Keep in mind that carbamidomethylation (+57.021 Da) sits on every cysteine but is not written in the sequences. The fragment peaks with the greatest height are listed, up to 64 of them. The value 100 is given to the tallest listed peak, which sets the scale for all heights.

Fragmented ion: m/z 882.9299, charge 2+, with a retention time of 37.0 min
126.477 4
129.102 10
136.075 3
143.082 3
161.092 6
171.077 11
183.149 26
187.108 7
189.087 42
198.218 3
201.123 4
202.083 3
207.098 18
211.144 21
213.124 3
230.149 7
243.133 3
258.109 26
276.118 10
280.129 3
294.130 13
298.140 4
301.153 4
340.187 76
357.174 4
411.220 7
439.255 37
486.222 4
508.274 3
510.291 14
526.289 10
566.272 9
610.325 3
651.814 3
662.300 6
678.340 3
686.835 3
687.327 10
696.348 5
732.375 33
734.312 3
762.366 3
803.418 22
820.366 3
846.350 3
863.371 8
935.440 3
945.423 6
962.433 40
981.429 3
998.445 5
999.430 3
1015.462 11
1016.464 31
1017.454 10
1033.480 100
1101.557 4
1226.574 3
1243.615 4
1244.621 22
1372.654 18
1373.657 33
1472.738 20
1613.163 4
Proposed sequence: TKDSTESNVAPIEVSTS
Chance of being right: 0.99
Other possibilities: none
Mods: none | Calculated mass: 1763.8425 Da | Precursor mass error: +1.6 ppm | Explained intensity: 69% | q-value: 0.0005 | Taxon: Sordaria macrospora | Neutral mass: 1763.845 Da | Residues whose order the peaks leave open: T1-K2, D3-E6, S7-N8, P11-I12, T16-S17
Ion assignments: 207.098 is y(2), 294.130 is y(3), 732.375 is y(7), 803.418 is y(8), 230.149 is b(2), 662.300 is b(6), 863.371 is b(8), 962.433 is b(9), 1033.480 is b(10), 1243.615 is b(12), 1372.654 is b(13), 686.835 is b(13)++, 189.087 is y(2)-H2O, 276.118 is y(3)-H2O, 213.124 is b(2)-NH3, 846.350 is b(8)-NH3, 945.423 is b(9)-NH3, 1015.462 is b(10)-H2O, 1016.464 is b(10)-NH3, 1226.574 is b(12)-NH3, 183.149 is int(PI-CO), 187.108 is int(VS), 202.083 is int(SN), 211.144 is int(PI), 243.133 is int(IE), 301.153 is int(SNV), 340.187 is int(PIE), 411.220 is int(APIE), 439.255 is int(PIEV), 526.289 is int(PIEVS)

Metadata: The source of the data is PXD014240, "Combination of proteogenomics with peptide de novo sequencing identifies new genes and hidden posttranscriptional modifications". Taxon: Sordaria macrospora. Sample details: strain: R19027 (wild type); genotype: wild type; genome: PRJNA391581; material: mycelium; time: 7 days; medium: BMM liquid medium; method: trypsin digestion, pH 8. Digestion of the proteins employed trypsin.